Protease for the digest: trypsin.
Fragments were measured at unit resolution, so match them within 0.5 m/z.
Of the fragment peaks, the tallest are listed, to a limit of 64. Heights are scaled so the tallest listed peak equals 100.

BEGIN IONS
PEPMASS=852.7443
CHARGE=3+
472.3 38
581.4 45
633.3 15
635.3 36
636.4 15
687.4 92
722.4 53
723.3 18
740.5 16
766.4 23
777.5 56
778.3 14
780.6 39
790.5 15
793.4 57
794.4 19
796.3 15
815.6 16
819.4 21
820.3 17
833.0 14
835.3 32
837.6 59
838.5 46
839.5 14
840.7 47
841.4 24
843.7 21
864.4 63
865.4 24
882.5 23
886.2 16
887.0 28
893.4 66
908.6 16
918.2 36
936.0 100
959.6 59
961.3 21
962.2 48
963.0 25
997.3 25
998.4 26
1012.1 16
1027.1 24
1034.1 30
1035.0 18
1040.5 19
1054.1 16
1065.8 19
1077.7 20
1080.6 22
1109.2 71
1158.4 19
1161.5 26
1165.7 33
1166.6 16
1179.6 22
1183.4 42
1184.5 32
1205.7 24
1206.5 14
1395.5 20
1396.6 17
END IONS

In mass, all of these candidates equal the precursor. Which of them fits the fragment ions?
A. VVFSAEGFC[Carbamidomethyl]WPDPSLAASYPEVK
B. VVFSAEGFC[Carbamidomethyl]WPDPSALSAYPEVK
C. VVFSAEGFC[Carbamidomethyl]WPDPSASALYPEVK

A, namely VVFSAEGFC[Carbamidomethyl]WPDPSLAASYPEVK. Matches among the b and y ions: 17 for A, 15 for B and 15 for C.

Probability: 99%
Fragment assignments: 472.3 y4 | 635.3 y5 | 722.4 y6 | 793.4 y7 | 864.4 y8 | 1161.5 y11 | 581.4 y11^2 | 687.4 y13^2 | 780.6 y14^2 | 1027.1 y18^2 | 1179.6 y21^2 | 633.3 b6 | 997.3 b9 | 1183.4 b10 | 1395.5 b12 | 790.5 b14^2 | 882.5 b16^2 | 918.2 b17^2 | 1205.7 b22^2 | 819.4 b8-H2O | 1034.1 b19-H2O^2 | 636.4 y5+i | 723.3 y6+i | 794.4 y7+i | 865.4 y8+i | 1184.5 b10+i | 1396.6 b12+i